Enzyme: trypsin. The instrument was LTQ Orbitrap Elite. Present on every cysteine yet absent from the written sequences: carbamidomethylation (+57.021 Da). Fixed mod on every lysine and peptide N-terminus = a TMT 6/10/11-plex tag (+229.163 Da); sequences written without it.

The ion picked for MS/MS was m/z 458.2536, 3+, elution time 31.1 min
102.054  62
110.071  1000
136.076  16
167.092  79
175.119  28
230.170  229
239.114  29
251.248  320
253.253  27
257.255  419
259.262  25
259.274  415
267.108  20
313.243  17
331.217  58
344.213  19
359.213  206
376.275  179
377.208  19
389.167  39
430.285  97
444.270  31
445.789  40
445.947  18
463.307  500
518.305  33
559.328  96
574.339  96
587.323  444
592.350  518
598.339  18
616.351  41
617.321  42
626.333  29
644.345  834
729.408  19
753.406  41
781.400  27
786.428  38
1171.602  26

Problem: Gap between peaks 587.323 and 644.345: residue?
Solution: Gap of 57.022 observed, consistent with residue mass 57.021 for glycine (G).

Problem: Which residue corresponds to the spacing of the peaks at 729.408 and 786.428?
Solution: Gap: 57.020 | Match: glycine (G) | Residue mass: 57.021

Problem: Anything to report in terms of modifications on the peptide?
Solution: No modification to report.

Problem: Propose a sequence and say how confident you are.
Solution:
#1 EVEGHESK 99%

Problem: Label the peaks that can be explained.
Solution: 102.05 Imm-E, 110.07 Imm-H, 230.17 cleaved tag, 239.11 int(HE-CO), 267.11 int(HE), 331.22 a1, 359.21 b1, 376.28 y1, 430.29 a2, 463.31 y2, 559.33 a3, 574.34 y3-H2O, 587.32 b3, 592.35 y3, 616.35 a4, 626.33 b4-H2O, 644.35 b4, 729.41 y4, 753.41 a5, 781.40 b5, 786.43 y5

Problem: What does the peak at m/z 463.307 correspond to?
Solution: It is y2 at m/z 463.307: the last 2 residues (SK), charge 1+.

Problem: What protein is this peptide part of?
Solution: Advillin (MGAL_10B091153, A0A8B6C2D1), residues 100 to 107.